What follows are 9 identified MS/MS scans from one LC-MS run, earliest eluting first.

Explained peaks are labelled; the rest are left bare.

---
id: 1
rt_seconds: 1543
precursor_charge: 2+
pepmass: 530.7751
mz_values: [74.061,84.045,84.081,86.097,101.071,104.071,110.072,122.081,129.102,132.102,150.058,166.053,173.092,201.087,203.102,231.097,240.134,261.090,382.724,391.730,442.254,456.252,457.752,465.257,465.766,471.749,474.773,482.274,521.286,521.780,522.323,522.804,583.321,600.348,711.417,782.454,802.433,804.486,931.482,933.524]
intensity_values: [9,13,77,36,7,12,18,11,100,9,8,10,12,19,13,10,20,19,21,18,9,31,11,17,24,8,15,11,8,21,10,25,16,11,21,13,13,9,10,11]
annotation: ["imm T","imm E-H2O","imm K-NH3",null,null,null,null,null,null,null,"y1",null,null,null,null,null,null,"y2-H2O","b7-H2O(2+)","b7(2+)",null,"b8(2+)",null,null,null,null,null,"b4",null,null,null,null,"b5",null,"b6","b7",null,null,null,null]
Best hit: REPVTKAEM
Confidence: 0.99
Alternative assignments: none
Molecular formula: C44H77N13O15S
Residues the ladder does not order: R1-V4

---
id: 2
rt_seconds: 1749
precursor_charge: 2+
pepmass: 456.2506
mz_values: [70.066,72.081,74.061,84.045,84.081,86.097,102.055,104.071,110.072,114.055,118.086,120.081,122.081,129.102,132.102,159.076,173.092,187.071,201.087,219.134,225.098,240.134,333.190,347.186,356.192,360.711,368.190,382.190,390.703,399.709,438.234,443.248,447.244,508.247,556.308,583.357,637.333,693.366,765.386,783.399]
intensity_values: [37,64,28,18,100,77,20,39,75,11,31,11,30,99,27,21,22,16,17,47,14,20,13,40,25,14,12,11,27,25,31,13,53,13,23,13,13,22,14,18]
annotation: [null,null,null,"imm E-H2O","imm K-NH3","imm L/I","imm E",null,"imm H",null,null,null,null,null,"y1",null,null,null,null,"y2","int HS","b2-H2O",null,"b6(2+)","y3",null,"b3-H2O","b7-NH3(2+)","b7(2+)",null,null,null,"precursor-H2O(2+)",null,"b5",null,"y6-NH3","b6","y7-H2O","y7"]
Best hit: KEQGIHSL
Confidence: 0.99
Alternative assignments: none
Molecular formula: C39H66N12O13
Residues the ladder does not order: E2-I5

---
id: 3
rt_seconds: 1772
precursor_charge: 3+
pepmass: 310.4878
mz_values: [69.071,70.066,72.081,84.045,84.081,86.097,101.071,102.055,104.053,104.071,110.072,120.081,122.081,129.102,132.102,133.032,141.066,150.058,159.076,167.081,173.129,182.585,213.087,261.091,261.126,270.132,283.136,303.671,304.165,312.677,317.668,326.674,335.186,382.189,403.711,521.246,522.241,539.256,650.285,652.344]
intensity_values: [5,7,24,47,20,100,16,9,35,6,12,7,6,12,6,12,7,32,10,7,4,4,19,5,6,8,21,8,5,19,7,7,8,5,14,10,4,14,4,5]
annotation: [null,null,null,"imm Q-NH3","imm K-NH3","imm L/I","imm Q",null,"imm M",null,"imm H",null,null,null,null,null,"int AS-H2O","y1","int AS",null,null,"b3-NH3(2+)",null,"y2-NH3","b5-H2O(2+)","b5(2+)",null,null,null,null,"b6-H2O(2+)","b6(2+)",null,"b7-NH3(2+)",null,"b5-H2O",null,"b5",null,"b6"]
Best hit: KDHASIQM
Confidence: 0.90
Alternative assignments: none
Molecular formula: C38H64N12O13S
Residues the ladder does not order: K1-S5

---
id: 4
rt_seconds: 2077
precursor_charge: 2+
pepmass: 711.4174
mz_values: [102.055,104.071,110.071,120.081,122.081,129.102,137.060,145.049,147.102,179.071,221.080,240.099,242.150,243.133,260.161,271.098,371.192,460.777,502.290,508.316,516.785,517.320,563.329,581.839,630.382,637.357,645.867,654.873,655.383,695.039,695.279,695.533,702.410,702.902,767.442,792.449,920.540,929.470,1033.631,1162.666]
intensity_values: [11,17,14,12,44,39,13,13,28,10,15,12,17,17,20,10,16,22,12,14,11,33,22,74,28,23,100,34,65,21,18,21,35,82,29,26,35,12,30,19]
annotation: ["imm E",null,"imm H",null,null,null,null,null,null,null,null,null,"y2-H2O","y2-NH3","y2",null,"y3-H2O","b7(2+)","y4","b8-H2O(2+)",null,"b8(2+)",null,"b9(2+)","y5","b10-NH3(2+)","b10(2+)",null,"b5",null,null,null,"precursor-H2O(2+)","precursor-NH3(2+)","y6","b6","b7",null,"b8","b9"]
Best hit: REQLKHKLEQL
Confidence: 0.99
Alternative assignments: none
Molecular formula: C62H108N20O18
Residues the ladder does not order: R1-K5

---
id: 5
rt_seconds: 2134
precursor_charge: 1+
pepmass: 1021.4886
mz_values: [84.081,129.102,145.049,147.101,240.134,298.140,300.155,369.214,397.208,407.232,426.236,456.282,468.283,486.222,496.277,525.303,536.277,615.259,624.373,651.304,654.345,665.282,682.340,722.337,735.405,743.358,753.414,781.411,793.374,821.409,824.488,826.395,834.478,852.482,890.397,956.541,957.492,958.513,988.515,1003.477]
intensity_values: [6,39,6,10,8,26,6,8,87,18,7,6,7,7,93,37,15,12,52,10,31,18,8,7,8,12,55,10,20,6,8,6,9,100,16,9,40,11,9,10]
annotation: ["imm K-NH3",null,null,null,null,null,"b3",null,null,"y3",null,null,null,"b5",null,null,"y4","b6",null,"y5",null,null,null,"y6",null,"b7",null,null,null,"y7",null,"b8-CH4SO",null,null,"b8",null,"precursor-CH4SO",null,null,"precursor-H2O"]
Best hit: AEVADEKM[Oxidation]L
Confidence: 0.90
Alternative assignments: none
Molecular formula: C42H72N10O17S
Residues the ladder does not order: A1-E2

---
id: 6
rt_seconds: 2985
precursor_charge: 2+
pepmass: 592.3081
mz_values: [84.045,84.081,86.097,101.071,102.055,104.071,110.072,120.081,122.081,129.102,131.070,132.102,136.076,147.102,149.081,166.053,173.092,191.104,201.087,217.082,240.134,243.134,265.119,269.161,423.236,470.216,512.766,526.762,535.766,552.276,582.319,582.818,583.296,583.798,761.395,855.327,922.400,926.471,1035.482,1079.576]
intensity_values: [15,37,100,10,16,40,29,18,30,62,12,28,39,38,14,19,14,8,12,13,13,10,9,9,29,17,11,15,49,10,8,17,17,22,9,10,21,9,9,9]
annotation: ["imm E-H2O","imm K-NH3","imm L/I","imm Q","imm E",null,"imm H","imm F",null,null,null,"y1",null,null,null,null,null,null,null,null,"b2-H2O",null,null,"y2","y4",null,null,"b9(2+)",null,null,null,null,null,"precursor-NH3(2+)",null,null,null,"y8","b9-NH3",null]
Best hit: KEFEQVPGHL
Confidence: 0.90
Alternative assignments: none
Molecular formula: C54H82N14O16
Residues the ladder does not order: K1-E2, F3-V6, P7-G8

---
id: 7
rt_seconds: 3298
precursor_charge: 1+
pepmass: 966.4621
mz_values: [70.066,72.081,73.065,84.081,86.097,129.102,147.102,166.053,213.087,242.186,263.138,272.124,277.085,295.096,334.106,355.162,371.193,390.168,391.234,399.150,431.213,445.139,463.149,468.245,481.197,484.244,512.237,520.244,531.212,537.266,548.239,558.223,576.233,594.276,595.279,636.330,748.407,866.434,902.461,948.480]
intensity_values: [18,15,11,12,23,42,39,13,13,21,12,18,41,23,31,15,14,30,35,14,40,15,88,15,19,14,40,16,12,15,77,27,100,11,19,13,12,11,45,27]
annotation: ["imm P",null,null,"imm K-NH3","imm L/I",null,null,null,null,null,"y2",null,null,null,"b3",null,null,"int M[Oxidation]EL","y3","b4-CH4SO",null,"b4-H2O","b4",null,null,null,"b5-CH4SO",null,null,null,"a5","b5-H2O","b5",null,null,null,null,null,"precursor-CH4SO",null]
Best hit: GEM[Oxidation]ELKPF
Confidence: 0.99
Alternative assignments: none
Molecular formula: C43H67N9O14S
Residues the ladder does not order: G1-M3, P7-F8

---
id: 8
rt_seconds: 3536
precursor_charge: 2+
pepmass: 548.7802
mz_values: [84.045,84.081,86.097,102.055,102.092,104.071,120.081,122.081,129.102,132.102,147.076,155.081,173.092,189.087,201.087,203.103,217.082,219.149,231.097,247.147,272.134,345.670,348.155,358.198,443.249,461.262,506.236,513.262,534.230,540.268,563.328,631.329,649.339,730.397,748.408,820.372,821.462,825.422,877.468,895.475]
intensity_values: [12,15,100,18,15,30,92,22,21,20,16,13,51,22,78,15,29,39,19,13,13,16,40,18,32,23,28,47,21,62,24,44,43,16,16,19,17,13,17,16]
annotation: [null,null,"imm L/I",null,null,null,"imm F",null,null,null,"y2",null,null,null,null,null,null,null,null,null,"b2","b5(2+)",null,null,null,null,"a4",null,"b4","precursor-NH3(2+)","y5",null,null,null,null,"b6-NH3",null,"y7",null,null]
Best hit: RDFDRFIGA
Confidence: 0.95
Alternative assignments: none
Molecular formula: C49H73N15O14
Residues the ladder does not order: R1-D2, F3-D4, F6-I7, G8-A9

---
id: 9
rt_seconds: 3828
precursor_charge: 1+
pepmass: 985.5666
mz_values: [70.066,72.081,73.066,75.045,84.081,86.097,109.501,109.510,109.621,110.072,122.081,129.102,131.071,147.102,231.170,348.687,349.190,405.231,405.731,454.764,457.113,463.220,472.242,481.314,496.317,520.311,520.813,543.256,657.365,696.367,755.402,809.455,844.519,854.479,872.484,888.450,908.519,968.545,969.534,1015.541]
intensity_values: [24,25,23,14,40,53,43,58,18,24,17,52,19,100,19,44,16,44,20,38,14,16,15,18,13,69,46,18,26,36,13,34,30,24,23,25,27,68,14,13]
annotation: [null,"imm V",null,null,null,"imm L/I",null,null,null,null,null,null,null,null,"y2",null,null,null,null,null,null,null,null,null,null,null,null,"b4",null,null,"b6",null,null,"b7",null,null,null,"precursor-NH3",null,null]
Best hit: REQEIVVL
Confidence: 0.90
Alternative assignments: none
Molecular formula: C43H76N12O14
Residues the ladder does not order: R1-E4, I5-V6

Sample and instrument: The sample comes from Homo sapiens. HLA class I peptides immunopurified from 1x10^9 cells with W6/32 antibody, eluted with 1% TFA, 5 kDa filtered; Reprosil C18-Aqua capillary column, 180 min 7-40% acetonitrile gradient, Q Exactive Plus data-dependent MS/MS. Sample details: strain: HMy2.C1R transfected with HLA-B*40:02; material: B lymphoblastoid cells; extract: HLA class I-bound peptides (W6/32 immunoaffinity, acid elution). There was no protease digestion in this experiment. Which fragmentation method? HCD.